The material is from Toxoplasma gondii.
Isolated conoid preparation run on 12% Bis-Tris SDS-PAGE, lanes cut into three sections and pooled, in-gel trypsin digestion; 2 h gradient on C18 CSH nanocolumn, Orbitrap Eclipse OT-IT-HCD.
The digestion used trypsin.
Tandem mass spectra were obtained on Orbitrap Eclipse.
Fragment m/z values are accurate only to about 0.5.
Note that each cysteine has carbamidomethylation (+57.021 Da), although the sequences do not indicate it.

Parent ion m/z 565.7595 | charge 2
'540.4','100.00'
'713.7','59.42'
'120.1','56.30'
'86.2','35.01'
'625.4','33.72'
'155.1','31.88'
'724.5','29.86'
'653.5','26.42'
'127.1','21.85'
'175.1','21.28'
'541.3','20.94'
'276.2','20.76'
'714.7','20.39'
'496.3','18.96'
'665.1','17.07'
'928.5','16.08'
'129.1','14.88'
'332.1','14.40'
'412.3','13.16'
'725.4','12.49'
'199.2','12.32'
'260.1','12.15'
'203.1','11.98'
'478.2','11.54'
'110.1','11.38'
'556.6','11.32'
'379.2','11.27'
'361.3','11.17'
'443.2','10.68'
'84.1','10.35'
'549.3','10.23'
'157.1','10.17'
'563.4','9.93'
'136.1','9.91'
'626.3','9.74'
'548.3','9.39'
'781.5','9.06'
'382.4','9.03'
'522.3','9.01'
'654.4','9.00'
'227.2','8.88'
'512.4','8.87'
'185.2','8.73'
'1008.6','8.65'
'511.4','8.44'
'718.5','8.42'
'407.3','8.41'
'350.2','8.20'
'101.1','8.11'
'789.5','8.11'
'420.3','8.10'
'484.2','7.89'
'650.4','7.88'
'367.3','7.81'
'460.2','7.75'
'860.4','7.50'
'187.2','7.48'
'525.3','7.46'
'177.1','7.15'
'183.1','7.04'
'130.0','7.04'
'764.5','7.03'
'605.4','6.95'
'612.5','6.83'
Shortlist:
  SDGFVESFSR (0.99)
Mods: none; Formula: C49H71N13O18; Theoretical neutral mass: 1129.5040 Da; Matched intensity: 27%; Cleavages seen: 6 of 9; Organism: Toxoplasma gondii; Precursor neutral mass: 1129.504 Da
Assignments:
y4 496.3
y5 +E 625.4
y6 +V 724.5
y8 +GF 928.5
y9++ +D 522.3
b2 +SD 203.1
b3 +G 260.1
b4 +F 407.3
y1-H2O 157.1
a4 379.2
y1 or a2 175.1
imm F 120.1
y5 13C 626.3
y6 13C 725.4